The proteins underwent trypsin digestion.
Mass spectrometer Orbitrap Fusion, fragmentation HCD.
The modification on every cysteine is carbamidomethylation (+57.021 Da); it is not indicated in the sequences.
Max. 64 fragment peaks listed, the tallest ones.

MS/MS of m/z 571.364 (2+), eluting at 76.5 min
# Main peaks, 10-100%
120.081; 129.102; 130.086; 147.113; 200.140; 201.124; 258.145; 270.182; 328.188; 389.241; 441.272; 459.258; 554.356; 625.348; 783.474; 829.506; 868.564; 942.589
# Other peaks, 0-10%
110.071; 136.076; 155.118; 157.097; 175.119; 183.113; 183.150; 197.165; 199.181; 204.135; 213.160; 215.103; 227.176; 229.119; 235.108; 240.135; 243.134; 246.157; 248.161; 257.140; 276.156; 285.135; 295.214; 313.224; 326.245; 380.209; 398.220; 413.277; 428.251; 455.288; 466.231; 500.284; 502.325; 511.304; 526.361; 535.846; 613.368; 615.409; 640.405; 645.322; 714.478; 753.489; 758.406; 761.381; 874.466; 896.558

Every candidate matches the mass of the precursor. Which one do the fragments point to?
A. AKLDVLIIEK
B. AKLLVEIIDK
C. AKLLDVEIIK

Selected: A, AKLDVLIIEK. Looking at matched b and y ions, we get 14 for A, 6 for B and 8 for C.

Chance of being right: 0.99
Matched peaks:
129.102: y1-H2O
328.188: int LDV
441.272: int LDVL
147.113: y1
389.241: y3
200.140: b2
942.589: y8
829.506: y7
258.145: y2-H2O
130.086: y1-NH3
276.156: y2
502.325: y4
313.224: b3
615.409: y5
714.478: y6
640.405: b6
295.214: b3-H2O
183.113: b2-NH3
535.846: y9^2
753.489: b7
326.245: int VLI
428.251: b4
Probable second peptide in the scan: TRLEILGITK, charge 2, m/z 572.36; its peaks: y2 248.161, b4 500.284, b5 613.368, b7 783.474, b8 896.558